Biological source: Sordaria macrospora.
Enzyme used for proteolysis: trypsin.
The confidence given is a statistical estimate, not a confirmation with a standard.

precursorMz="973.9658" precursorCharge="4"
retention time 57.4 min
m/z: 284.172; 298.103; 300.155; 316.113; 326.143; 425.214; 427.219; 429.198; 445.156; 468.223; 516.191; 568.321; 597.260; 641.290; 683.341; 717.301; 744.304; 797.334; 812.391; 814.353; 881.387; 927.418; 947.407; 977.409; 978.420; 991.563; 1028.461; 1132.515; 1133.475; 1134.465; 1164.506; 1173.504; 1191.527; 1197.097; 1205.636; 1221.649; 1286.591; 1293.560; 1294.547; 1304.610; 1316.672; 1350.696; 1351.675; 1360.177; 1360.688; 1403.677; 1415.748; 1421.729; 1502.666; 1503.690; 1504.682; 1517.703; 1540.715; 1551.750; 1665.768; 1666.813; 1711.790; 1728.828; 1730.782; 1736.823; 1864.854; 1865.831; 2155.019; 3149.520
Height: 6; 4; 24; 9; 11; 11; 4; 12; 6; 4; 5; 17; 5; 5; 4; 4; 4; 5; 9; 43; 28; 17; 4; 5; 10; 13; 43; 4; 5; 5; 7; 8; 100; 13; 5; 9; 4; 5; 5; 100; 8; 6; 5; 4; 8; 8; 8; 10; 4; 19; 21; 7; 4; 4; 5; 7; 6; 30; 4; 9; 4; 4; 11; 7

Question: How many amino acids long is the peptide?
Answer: The peptide is 35 residues long.

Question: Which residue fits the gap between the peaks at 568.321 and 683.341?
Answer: Observed 115.020, residue mass 115.027, matched to asparagine (N) with deamidation.

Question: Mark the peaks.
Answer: 284.172 = y2, 298.103 = internal EAD-18, 300.155 = b3, 316.113 = internal EAD, 326.143 = internal PNN, 425.214 = internal PNNV, 427.219 = internal PITD, 429.198 = b4, 445.156 = internal EADE, 568.321 = y5, 597.260 = b6-18, 683.341 = y6, 744.304 = b7, 797.334 = b8-18, 812.391 = y7, 927.418 = y8, 1028.461 = y9, 1173.504 = y10-18, 1191.527 = y10, 1286.591 = y11-18, 1304.610 = y11, 1351.675 = b25^2, 1360.177 = y24^2, 1360.688 = y24^2 isotope, 1403.677 = y12, 1517.703 = y13, 1540.715 = b14, 1711.790 = y15-17, 1728.828 = y15, 1864.854 = b34-18^2, 2155.019 = y19, 3149.520 = y28

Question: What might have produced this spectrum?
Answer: AEVEADEAETEPLRPTPITDPNNVIYTDEN(+0.98)GVQHK
How sure: very strong